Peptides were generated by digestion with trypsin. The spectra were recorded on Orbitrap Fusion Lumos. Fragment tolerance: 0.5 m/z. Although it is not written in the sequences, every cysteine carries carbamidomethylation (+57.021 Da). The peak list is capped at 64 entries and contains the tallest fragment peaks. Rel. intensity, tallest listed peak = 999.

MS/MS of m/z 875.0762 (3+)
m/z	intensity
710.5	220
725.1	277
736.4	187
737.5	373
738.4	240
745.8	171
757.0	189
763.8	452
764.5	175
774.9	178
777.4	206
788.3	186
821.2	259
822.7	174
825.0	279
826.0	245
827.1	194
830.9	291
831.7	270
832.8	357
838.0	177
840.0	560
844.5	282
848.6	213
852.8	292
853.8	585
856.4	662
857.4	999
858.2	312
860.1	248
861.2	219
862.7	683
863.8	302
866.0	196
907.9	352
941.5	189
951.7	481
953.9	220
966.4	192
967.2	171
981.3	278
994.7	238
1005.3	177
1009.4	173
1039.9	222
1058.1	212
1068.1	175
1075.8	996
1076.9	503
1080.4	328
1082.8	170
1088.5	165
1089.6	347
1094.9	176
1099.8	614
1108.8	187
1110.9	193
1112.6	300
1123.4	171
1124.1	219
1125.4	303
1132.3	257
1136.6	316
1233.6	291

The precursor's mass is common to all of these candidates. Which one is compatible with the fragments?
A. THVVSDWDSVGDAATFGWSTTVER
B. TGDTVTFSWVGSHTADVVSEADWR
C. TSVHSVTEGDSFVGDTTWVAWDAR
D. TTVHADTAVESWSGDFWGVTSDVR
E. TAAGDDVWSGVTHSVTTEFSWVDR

The answer is B. b and y ions matched: 5 for A, 13 for B, 5 for C, 2 for D and 5 for E.

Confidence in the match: 99%
Assignments: {"y19^2": 1075.8, "y7": 862.7, "y17^2": 951.7, "y6": 763.8, "y20^2": 1125.4, "y7 iso1": 863.8, "y22^2": 1233.6, "b22^2": 1132.3, "b10": 1094.9}